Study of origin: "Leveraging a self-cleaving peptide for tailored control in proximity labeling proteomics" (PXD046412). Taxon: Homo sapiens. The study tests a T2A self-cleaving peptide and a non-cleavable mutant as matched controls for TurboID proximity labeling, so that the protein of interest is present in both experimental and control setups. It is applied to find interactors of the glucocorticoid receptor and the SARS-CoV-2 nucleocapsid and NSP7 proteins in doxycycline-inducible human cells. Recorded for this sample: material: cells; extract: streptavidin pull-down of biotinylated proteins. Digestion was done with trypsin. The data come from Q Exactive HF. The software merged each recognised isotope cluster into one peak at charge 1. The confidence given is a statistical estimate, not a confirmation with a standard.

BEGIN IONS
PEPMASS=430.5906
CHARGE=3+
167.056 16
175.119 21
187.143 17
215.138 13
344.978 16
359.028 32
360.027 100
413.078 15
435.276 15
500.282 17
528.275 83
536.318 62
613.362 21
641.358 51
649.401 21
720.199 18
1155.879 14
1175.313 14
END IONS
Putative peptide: RLEELITIFR [99%]
Modified residues: none; Molecular formula: C59H100N16O16; Calculated monoisotopic mass: 1288.7503 Da; Precursor mass error: -0.3 ppm; Bond coverage: 4 of 9; Protein's organism: Homo sapiens; Observed mass: 1288.750 Da; Stretches of unproven order: R1-E4, T7-F9
What each peak is:
* 175.119 = y_1
* 187.143 = internal IT-CO
* 215.138 = internal IT
* 500.282 = a_4
* 528.275 = b_4
* 536.318 = y_4
* 613.362 = a_5
* 641.358 = b_5
* 649.401 = y_5